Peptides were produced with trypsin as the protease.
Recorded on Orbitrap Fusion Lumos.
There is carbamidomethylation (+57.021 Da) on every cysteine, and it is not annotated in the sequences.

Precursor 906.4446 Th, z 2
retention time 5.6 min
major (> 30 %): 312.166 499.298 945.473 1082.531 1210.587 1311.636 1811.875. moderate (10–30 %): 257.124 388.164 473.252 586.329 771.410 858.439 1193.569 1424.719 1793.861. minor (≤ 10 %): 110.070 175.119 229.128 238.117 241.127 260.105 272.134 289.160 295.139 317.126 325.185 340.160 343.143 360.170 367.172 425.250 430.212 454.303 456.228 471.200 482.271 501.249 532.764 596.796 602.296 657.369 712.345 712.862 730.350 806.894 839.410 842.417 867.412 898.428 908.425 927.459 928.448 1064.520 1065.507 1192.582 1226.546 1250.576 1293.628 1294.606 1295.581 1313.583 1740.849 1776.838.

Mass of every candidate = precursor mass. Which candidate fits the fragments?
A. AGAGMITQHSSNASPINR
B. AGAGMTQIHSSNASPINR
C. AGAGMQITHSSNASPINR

Candidate A: AGAGMITQHSSNASPINR. Number of matched b and y ions: 24 for A, 20 for B and 20 for C.

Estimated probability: 0.99
Peak annotations: 110.070 (imm H); 175.119 (y1); 229.128 (a4); 257.124 (b4); 260.105 (int(AGM)); 272.134 (y2-NH3); 289.160 (y2); 317.126 (int(GAGM)); 325.185 (int(PIN)); 360.170 (a5); 367.172 (int(TQH)); 388.164 (b5); 473.252 (a6); 482.271 (y4-NH3); 499.298 (y4); 501.249 (b6); 532.764 (y10-H2O++); 586.329 (y5); 596.796 (y11-H2O++); 602.296 (b7); 657.369 (y6); 712.345 (b8-H2O); 712.862 (y13++); 730.350 (b8); 771.410 (y7); 806.894 (y15++); 842.417 (y16++); 858.439 (y8); 867.412 (b9); 927.459 (y9-H2O); 928.448 (y9-NH3); 945.473 (y9); 1064.520 (y10-H2O); 1065.507 (y10-NH3); 1082.531 (y10); 1192.582 (y11-H2O); 1193.569 (y11-NH3); 1210.587 (y11); 1226.546 (b13); 1293.628 (y12-H2O); 1294.606 (y12-NH3); 1295.581 (b14-H2O); 1311.636 (y12); 1313.583 (b14); 1424.719 (y13); 1740.849 (y17); 1811.875 (precursor)